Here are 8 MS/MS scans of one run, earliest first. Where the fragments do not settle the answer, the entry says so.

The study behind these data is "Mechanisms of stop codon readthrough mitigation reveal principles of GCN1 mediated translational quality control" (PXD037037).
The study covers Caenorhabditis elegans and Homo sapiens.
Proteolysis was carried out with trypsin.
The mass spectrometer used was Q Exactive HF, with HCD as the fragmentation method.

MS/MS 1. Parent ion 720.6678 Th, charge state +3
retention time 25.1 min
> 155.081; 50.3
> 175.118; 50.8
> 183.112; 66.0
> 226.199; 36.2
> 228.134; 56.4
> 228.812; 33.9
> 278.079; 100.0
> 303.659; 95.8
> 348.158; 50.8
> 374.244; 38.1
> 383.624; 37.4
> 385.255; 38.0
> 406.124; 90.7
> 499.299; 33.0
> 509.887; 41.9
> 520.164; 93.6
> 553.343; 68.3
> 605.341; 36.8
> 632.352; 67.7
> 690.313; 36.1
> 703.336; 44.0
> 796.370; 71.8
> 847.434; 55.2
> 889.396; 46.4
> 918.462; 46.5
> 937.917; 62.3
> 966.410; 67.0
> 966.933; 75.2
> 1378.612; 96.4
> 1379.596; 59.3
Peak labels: 632.352 y5, 847.434 y7 +QS, 918.462 y8 +A, 1378.612 y12, 796.370 y14++ +NV, 889.396 y16++ +GE, 937.917 y17++ +P, 228.134 b2 +LN
Candidates:
- LNGPGENVSEDEAQSSNQRK as its M+1 isotope [90%]
PTMs: none | Calculated monoisotopic mass: 2157.9887 Da | Share of listed intensity explained: 29% | Bonds covered: 8 of 19 | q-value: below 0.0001 | Protein: La-related protein 1B (LARP1B, Q659C4)

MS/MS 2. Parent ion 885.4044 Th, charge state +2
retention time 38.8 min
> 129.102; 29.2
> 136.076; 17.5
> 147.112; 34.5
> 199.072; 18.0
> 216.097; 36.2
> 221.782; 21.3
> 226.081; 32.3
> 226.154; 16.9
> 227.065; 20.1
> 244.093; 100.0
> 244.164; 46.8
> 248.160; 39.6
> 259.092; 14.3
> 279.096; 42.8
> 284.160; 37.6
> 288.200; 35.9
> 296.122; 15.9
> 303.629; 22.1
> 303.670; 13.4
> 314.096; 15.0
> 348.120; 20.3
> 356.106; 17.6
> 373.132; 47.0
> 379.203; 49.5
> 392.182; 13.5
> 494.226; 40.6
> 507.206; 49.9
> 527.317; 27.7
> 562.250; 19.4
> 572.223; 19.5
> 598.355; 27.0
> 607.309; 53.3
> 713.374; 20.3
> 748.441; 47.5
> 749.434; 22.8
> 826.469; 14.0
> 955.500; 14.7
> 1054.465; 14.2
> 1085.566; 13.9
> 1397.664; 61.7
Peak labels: 147.112 y1 +K, 244.164 y2 +P, 527.317 y4 +PK(+58.01), 598.355 y5 +A, 713.374 y6 +D, 826.469 y7 +I, 955.500 y8 +E, 607.309 y10++ +EE, 1397.664 y12 +PS, 244.093 b2 +NE, 373.132 b3 +E, 129.102 y1-H2O, 226.154 y2-H2O, 226.081 b2-H2O, 227.065 b2-NH3, 356.106 b3-NH3, 216.097 a2, 259.092 internal-EE, 284.160 internal-PK(+58.01)
Candidates:
- NEEPSEEEIDAPK(+58.01)PK [75%]
- something unlisted [25%]

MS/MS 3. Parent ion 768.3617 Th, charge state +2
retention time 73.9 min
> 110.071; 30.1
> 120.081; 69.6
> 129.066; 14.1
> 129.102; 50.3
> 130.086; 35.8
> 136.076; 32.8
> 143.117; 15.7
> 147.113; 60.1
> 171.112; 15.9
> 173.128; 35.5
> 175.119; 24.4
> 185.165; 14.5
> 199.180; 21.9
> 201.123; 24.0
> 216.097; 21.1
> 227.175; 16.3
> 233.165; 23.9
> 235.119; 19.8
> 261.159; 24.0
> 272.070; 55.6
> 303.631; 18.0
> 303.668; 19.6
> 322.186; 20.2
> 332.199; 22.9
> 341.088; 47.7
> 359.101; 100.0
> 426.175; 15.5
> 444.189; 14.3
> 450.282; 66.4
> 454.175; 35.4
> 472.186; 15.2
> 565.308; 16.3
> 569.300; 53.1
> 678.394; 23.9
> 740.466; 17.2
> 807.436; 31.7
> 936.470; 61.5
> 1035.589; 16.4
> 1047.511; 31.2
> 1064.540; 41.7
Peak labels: 147.113 y1 +K, 450.282 y3 +FR, 565.308 y4 +D, 678.394 y5 +L, 807.436 y6 +E, 936.470 y7 +E, 1064.540 y8 +Q, 272.070 b2 +C(+57.02)Q(-17.03), 359.101 b3 +S, 472.186 b4 +L, 129.102 y1-H2O, 130.086 y1-NH3, 1047.511 y8-NH3, 341.088 b3-H2O, 454.175 b4-H2O, 444.189 a4, 173.128 internal-SL-CO, 201.123 internal-SL, 120.081 F immonium
Candidates:
- C(+57.02)Q(-17.03)SLQEELDFRK [75%]
- something unlisted [25%]

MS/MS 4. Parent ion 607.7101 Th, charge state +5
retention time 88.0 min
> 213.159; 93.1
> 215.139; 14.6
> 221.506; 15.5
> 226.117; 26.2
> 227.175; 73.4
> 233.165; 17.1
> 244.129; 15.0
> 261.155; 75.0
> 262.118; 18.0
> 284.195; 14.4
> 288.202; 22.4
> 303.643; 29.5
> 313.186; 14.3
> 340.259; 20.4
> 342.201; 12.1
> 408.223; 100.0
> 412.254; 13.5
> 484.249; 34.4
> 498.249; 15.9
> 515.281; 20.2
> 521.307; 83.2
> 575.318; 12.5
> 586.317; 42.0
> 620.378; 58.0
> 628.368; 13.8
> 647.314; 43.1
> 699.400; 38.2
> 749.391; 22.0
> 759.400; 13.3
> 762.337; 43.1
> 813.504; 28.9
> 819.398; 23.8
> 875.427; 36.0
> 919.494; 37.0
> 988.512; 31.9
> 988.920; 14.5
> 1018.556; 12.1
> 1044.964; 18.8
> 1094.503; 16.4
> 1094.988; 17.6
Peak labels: 261.155 y2 +NK, 408.223 y3 +F, 521.307 y4 +I, 620.378 y5 +V, 213.159 b2 +VL, 284.195 b3 +A, 412.254 b4 +Q, 575.318 b5 +Y, 1094.503 b18++, 244.129 y2-NH3, 313.186 internal-LAQ
Candidates:
- VLAQYYTVTDEHHRSEEELLVIFNK as its M+1 isotope [90%]
PTMs: none | Calculated monoisotopic mass: 3032.5244 Da | Share of listed intensity explained: 40% | Bonds covered: 9 of 24 | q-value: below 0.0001 | Protein: Cell growth-regulating nucleolar protein (LYAR, Q9NX58)

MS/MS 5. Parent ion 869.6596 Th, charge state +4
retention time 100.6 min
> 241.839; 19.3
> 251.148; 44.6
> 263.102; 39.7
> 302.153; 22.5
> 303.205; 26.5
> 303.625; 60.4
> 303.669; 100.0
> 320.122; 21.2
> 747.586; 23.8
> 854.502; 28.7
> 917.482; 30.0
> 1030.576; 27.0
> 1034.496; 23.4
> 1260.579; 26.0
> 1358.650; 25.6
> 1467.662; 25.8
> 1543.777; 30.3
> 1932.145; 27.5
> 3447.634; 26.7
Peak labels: 917.482 y7, 1030.576 y8 +L, 263.102 b2 +FD, 320.122 b3 +G
Candidates:
- FDGEQLATDPVDHTDQPEFATELAWEIDRK as its M+2 isotope [60%]
- something unlisted [40%]

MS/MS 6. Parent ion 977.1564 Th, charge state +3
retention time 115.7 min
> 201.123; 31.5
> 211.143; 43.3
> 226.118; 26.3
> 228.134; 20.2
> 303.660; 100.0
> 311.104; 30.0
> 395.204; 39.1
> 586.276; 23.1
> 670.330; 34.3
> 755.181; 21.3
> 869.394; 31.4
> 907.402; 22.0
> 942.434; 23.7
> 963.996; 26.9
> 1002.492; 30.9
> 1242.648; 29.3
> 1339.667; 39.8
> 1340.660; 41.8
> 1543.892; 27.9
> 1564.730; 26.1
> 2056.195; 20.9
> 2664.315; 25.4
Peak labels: 395.204 y3 +GYR, 1339.667 y11, 670.330 y11++, 963.996 y17++, 311.104 b2 +M(+15.99)Y, 1002.492 b9, 1340.660 y11 13C
Candidates:
- M(+15.99)YSPIPPSLPPPAPQPPLYYPVDGYR as its M+1 isotope [60%]
- something unlisted [40%]

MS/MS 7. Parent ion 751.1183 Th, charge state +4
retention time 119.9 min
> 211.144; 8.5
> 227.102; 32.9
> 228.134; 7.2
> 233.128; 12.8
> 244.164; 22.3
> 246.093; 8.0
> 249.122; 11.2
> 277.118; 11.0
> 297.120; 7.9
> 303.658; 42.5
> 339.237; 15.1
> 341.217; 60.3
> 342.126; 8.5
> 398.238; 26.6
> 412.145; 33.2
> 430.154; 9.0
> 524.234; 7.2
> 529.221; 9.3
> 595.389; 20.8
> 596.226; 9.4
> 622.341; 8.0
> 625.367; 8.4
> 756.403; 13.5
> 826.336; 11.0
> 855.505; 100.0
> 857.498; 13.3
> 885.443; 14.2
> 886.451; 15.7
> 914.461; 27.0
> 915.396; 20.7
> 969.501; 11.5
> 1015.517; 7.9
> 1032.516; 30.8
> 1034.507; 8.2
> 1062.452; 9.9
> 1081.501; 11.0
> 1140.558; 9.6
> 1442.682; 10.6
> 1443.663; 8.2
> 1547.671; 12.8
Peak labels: 244.164 y2 +PK, 341.217 y3 +P, 398.238 y4 +G, 625.367 y6 +NL, 756.403 y7 +M, 885.443 y8 +E, 1032.516 y9 +F, 430.154 b4, 529.221 b5 +V, 1442.682 b13, 297.120 b3-H2O, 412.145 b4-H2O, 339.237 internal-PLK, 886.451 y8 13C
Candidates:
- EGQDVPLKPDAEYPEWLFEMNLGPPK as its M+2 isotope [90%]
PTMs: none | Calculated monoisotopic mass: 2998.4423 Da | Share of listed intensity explained: 39% | Bonds covered: 10 of 25 | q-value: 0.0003 | Protein: Large ribosomal subunit protein mL54 (MRPL54, Q6P161)

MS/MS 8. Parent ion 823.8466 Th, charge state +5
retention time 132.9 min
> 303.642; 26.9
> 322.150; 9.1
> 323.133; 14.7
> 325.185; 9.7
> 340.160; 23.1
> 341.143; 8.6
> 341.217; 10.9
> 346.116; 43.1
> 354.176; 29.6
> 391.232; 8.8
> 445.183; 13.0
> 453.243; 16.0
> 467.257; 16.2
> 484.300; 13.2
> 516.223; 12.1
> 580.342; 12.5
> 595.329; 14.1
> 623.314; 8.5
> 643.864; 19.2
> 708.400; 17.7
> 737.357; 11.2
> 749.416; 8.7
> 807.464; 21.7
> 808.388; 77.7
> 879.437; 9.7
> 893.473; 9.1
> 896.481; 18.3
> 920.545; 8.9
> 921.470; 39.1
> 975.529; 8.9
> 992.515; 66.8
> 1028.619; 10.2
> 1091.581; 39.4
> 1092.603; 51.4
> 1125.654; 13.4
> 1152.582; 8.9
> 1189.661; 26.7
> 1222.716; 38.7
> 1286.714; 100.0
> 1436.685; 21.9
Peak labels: 749.416 y6, 896.481 y7 +F, 1092.603 y9 +PV, 1189.661 y10 +P, 595.329 y10++, 1286.714 y11 +P, 643.864 y11++, 623.314 b6, 737.357 b7 +N, 808.388 b8 +A, 921.470 b9 +I, 992.515 b10 +A, 1091.581 b11 +V, 1436.685 b14 +C(+57.02)GQ, 1125.654 y10-CH4SO, 1222.716 y11-CH4SO, 341.217 internal-LQV, 346.116 internal-C(+57.02)GQ, 354.176 internal-QPQ, 391.232 internal-PPPV, 445.183 internal-VC(+57.02)GQ, 467.257 internal-PQQL, 580.342 internal-PQQLL, 708.400 internal-PQQLLQ
Candidates:
- GVDHLTNAIAVC(+57.02)GQPQQLLQVLQQTLPPPVFQM(+15.99)LLTK as its M+3 isotope [85%]
- something unlisted [15%]
PTMs: carbamidomethylation on C12 and oxidation on M33 | Calculated monoisotopic mass: 4111.1962 Da | Share of listed intensity explained: 77% | Bonds covered: 12 of 36 | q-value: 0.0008 | Protein: Mitochondrial import receptor subunit TOM20 homolog (TOMM20, Q15388)